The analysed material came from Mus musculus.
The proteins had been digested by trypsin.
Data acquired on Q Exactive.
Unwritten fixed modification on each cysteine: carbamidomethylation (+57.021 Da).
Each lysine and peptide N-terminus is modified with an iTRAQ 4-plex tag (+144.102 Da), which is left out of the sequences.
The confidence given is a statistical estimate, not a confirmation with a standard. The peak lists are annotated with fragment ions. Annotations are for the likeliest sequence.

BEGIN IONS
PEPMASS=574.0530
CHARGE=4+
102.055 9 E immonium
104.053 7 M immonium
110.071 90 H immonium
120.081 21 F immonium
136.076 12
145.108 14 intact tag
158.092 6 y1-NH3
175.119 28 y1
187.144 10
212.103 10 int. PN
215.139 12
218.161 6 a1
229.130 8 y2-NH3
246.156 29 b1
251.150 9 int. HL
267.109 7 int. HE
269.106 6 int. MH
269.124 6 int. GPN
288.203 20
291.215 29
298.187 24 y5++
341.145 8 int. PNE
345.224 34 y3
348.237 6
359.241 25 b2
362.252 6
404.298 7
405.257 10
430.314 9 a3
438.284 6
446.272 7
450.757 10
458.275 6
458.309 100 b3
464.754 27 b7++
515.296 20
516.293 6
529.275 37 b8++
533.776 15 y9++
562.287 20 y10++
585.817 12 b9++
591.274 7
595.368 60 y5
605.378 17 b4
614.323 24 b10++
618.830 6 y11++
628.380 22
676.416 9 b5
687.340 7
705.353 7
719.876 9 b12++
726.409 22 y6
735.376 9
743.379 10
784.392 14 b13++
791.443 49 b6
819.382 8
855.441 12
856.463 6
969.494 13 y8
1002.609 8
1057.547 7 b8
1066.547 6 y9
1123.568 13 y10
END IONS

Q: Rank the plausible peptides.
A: TIVFADHELGPNEMHLVAR (99%)